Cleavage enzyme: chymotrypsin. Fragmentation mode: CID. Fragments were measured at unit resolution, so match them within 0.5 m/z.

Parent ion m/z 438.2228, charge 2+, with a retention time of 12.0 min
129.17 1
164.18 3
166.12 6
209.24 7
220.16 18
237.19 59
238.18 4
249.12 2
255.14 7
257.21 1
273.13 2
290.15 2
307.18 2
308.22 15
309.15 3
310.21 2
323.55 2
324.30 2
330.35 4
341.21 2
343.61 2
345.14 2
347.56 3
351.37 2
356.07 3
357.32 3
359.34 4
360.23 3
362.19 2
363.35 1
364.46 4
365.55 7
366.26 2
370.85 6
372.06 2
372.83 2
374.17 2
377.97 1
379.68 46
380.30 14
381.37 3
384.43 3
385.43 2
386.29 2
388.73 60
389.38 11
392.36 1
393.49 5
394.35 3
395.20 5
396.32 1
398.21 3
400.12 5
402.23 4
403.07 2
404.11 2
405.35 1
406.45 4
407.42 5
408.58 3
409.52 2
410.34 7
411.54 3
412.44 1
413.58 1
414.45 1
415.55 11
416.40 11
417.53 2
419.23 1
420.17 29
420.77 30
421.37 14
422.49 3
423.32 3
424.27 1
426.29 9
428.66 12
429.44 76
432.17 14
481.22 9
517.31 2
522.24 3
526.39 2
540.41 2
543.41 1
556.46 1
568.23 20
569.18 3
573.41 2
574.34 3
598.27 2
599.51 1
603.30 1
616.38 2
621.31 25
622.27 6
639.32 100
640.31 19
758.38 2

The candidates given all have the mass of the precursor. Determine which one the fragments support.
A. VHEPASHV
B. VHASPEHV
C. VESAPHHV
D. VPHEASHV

B fits best.

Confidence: confident
Annotation:
- 209.24: a2
- 220.16: b2-17
- 237.19: b2
- 255.14: y2
- 308.22: b3
- 379.68: b7^2+ or y7-18^2+
- 388.73: y7^2+
- 395.20: b4
- 396.32: b4 13C
- 429.44: parent-18^2+
- 481.22: y4
- 568.23: y5
- 569.18: y5 13C
- 621.31: b6
- 622.27: b6 13C
- 639.32: y6
- 640.31: y6 13C